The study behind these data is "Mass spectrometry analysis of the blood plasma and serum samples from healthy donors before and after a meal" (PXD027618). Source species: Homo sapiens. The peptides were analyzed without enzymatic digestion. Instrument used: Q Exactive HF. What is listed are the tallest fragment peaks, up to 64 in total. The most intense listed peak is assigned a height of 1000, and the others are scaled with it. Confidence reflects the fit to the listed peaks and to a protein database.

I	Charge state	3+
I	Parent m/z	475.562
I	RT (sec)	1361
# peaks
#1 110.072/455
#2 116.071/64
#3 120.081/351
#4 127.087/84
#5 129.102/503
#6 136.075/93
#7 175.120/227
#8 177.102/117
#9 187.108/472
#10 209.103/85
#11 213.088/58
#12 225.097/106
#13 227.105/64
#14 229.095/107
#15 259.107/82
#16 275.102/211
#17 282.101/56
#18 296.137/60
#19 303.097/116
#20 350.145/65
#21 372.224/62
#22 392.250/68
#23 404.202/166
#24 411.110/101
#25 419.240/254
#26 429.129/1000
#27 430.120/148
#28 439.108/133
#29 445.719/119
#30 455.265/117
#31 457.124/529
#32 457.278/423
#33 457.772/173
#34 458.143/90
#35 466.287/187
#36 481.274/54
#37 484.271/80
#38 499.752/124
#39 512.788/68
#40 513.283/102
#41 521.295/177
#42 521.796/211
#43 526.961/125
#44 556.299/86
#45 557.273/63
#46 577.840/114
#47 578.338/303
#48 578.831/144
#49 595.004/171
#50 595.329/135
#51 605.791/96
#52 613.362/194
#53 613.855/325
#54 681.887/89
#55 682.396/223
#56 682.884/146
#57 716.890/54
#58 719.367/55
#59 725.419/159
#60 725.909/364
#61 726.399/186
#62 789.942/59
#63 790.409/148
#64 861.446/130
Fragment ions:
* 175.120 = y1
* 419.240 = y3
* 556.299 = y4
* 719.367 = y5
* 790.409 = y6
* 861.446 = y7
* 499.752 = y8++
* 557.273 = y9++
* 605.791 = y10++
* 404.202 = y10+++
* 187.108 = a2
* 350.145 = internal PDH
* 110.072 = imm H
* 120.081 = imm F
* 136.075 = imm Y
Proposed peptide: DVPDHAAYHPFR
Conf.: almost certain, 99%
Other contenders: none in contention
Formula: C65H89N19O18 | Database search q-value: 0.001 | Source protein: Inter-alpha-trypsin inhibitor heavy chain H4 (ITIH4, Q14624) | Precursor neutral mass: 1423.664 Da | Order not shown by the fragments: D1-V2, P10-F11